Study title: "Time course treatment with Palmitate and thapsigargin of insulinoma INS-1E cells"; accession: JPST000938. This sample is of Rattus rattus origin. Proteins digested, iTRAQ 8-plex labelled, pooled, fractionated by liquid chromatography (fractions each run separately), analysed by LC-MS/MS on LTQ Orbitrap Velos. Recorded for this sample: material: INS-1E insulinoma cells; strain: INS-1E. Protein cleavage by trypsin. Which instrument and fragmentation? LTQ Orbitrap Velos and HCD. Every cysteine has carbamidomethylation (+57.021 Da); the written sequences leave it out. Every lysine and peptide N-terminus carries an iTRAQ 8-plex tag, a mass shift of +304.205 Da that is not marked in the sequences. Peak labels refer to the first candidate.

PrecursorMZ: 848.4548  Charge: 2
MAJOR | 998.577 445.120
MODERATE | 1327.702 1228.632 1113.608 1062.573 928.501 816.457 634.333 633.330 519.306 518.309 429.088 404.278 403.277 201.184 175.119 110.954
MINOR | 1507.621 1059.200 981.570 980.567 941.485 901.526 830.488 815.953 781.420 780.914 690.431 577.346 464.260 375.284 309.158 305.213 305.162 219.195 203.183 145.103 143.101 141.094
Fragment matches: y1+ +R at 175.119; y4+ +AAF at 464.260; y5+ +L at 577.346; y6+ +L at 690.431; y10+ at 1062.573; b1+ +V at 404.278; b2+ +D at 519.306; b3+ +D at 634.333; y2-NH3+ at 305.162; y8-CH4SO+ at 830.488; y9-CH4SO+ at 901.526; y10-CH4SO+ at 998.577; y11-CH4SO+ at 1113.608; y12-CH4SO+ at 1228.632; precursor-CH4SO++ at 816.457; intact tag at 305.213
Candidate peptides:
  VDDPAGM[Oxidation]LLAAFR - 0.99
Molecular formula: C68[13C]7H122N19[15N]O22S
Monoisotopic mass: 1694.8968 Da
Bonds covered: 7 of 12
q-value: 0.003
Precursor neutral mass: 1694.895 Da
Residues whose order the peaks leave open: P4-M7, A10-F12